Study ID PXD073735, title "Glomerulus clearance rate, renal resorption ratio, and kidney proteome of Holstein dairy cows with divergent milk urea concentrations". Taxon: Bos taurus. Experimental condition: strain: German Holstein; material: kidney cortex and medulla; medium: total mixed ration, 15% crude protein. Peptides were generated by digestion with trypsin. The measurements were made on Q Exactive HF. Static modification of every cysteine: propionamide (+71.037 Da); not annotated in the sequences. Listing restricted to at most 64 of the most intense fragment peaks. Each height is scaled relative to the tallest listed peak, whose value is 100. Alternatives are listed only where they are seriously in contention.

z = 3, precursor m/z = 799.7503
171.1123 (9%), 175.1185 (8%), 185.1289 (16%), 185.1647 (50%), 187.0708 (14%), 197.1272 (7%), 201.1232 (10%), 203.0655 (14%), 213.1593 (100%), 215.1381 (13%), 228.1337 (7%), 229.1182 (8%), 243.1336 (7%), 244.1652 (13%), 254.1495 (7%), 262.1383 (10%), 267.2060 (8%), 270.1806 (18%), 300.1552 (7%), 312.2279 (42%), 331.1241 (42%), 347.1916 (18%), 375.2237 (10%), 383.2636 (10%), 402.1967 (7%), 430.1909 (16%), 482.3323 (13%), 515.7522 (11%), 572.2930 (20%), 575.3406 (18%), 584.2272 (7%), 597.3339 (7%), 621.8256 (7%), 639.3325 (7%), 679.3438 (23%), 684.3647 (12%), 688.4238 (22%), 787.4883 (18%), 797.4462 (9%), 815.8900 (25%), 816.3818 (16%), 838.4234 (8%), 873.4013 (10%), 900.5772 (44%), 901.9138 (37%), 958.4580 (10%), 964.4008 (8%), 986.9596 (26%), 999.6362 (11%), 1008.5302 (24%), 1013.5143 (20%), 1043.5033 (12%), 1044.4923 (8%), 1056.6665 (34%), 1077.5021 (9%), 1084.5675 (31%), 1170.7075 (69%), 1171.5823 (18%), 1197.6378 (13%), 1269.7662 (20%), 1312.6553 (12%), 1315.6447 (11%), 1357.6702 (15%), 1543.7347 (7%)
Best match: VLVIGLGN(deam)SGCDIASELSHIAEK (fairly high)
Molecular formula: C103H173N27O36S
Precursor error: +1.4 ppm
Share of listed intensity explained: 43%
Protein match: Flavin-containing monooxygenase 3 (FMO3, Q8HYJ9)
Protein positions: 187-209
Organism: Bos taurus
Precursor neutral mass: 2396.229 Da
Fragment assignments: a2 (185.1647), b2 (213.1593), GLG internal (228.1337), VIG internal (270.1806), DIA internal (300.1552), b3 (312.2279), y3 (347.1916), LVIG internal (383.2636), b5 (482.3323), y5 (597.3339), y6 (684.3647), y7 (797.4462), y15²⁺ (815.8900), y16²⁺ (873.4013), y17²⁺ (901.9138), y18²⁺ (958.4580), y19²⁺ (986.9596), y9 (1013.5143), y20²⁺ (1043.5033), y10 (1084.5675), y11 (1197.6378), y12 (1312.6553), y14 (1543.7347)